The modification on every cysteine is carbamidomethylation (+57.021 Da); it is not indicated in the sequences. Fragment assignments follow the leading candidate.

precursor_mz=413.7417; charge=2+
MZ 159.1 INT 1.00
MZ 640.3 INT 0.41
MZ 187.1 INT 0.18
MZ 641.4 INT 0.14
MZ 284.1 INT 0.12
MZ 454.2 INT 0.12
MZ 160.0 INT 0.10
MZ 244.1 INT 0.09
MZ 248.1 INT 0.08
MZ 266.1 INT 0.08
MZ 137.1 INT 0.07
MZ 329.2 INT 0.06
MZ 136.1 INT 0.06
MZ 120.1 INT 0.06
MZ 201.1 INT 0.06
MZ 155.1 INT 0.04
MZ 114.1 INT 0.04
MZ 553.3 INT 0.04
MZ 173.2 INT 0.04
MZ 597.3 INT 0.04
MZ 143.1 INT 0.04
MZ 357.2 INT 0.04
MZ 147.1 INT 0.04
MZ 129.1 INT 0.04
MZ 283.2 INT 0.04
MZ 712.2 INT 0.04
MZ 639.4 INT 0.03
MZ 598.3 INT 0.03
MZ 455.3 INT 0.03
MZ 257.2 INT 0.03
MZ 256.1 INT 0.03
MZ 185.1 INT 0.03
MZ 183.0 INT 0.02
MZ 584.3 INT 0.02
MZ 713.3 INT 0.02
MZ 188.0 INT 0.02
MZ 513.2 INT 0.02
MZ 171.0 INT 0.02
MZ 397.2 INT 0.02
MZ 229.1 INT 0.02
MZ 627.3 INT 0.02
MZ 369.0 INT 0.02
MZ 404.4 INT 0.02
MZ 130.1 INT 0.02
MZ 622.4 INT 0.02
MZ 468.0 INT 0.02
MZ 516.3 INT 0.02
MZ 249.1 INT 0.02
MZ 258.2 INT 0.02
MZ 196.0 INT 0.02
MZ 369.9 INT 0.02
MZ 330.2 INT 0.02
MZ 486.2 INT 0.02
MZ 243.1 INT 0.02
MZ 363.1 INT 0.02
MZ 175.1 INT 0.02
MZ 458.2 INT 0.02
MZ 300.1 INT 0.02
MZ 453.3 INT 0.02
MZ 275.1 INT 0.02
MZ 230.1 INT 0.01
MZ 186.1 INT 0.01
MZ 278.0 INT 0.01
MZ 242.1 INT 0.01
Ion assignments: 155.1 -> y1 +K[Label:13C(6)15N(2)], 284.1 -> y2 +E, 397.2 -> y3 +I, 454.2 -> y4 +G, 553.3 -> y5 +V, 640.3 -> y6 +S, 187.1 -> b2 +SV, 137.1 -> y1-18, 266.1 -> y2-18, 256.1 -> b3-18, 159.1 -> a2, 455.3 -> y4 13C, 641.4 -> y6 13C
Match: SVSVGIEK[Label:13C(6)15N(2)]
P(correct): 99%
Formula: C29[13C]6H63N7[15N]2O13; Calculated mass: 825.4687 Da; Protein: Homoserine dehydrogenase (HOM6, P31116); Position in protein: 297-304; Taxon: Saccharomyces cerevisiae; Observed mass: 825.469 Da

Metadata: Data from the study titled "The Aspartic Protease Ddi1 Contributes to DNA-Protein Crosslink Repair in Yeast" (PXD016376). This sample is of Saccharomyces cerevisiae origin. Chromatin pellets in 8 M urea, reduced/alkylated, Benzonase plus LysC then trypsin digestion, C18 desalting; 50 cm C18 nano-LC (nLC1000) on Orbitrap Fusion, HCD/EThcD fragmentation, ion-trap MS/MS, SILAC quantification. The proteins had been digested by trypsin. Instrument used: Orbitrap Fusion. Fragmentation used: HCD. Fragment masses are of low resolution, good to about 0.5 m/z.